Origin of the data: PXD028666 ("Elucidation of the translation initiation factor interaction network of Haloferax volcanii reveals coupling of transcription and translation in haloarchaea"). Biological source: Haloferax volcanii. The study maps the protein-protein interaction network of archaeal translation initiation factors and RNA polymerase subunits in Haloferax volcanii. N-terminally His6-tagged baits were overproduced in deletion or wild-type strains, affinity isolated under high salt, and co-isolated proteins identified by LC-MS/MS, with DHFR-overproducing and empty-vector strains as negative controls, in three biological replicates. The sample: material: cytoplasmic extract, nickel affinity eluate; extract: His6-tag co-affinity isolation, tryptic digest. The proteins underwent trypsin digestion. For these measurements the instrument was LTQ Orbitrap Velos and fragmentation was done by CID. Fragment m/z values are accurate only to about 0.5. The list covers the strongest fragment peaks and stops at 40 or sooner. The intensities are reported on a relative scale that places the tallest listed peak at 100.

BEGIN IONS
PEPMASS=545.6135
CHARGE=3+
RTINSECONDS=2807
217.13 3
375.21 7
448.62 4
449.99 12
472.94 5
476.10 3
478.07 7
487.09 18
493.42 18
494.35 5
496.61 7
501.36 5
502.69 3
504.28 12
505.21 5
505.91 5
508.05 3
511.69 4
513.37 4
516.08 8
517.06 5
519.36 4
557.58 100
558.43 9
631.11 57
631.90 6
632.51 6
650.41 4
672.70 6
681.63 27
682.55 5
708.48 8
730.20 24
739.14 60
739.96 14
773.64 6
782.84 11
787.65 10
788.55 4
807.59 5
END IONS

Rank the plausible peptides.
* ASDTFGASGRSPNVLR (prob. 0.99)

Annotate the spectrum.
y11++: 557.58
y14++: 739.14
y12++: 631.11
y13++: 681.63
y14-H2O+++: 487.09
y9++: 493.42
y8++: 449.99
b5-H2O: 504.28
y15++: 782.84
b4: 375.21
y4: 501.36
b5-H2O isotope: 505.21
b11++: 519.36
b7: 650.41

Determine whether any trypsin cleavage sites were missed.
Yes; the enzyme missed 1, after R10.

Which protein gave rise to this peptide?
Molybdopterin molybdotransferase MoeA (JK351_15670, A0A8T5C3K3), residues 72 to 87; the same sequence is also encoded elsewhere (other genes: 2).